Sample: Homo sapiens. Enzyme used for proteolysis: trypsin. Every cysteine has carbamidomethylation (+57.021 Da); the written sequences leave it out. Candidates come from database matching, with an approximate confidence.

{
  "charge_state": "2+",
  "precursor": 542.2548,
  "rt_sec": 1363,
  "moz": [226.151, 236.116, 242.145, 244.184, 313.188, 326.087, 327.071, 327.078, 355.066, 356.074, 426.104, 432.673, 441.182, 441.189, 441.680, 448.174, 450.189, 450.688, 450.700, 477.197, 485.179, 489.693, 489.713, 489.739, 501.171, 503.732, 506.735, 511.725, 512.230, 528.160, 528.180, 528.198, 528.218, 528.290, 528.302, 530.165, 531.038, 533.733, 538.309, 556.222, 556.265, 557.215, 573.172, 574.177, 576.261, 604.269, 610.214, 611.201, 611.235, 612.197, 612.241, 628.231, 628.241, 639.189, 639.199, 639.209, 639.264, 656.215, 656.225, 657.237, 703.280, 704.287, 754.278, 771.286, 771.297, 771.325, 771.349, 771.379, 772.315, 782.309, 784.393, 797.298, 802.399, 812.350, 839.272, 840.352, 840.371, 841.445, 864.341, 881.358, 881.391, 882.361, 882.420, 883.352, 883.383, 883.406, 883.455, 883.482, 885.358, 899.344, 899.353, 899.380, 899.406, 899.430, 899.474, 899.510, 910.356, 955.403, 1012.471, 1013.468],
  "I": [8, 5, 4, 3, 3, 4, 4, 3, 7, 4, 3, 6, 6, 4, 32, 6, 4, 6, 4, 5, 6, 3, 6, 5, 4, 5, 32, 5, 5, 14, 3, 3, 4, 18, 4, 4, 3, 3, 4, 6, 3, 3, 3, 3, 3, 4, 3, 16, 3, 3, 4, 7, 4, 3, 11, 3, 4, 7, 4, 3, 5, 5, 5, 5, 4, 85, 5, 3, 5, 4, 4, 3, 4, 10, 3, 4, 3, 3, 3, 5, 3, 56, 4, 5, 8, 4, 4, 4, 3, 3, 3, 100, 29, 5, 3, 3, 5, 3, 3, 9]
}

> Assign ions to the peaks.
528.290 = y4 | 771.325 = y5 +Y(ph) | 899.380 = y6 +Q | 450.189 = y6++ | 1012.471 = y7 +L | 506.735 = y7++ | 313.188 = b3 +ALQ | 556.222 = b4 +Y(ph) | 703.280 = b5 +F | 840.352 = b6 +H | 882.361 = y6-NH3 | 441.680 = y6-NH3++ | 528.218 = a4 | 812.350 = a6 | 533.733 = parent-NH3++ | 485.179 = internal LQY(ph) | 656.225 = internal QY(ph)FH

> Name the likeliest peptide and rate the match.
* ALQY(ph)FHPK: 99%

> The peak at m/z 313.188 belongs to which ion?
The ion b3 gives the peak at m/z 313.188; it corresponds to the first 3 residues (ALQ), charge 1+.

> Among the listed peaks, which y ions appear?
y4, y5, y6 and y7.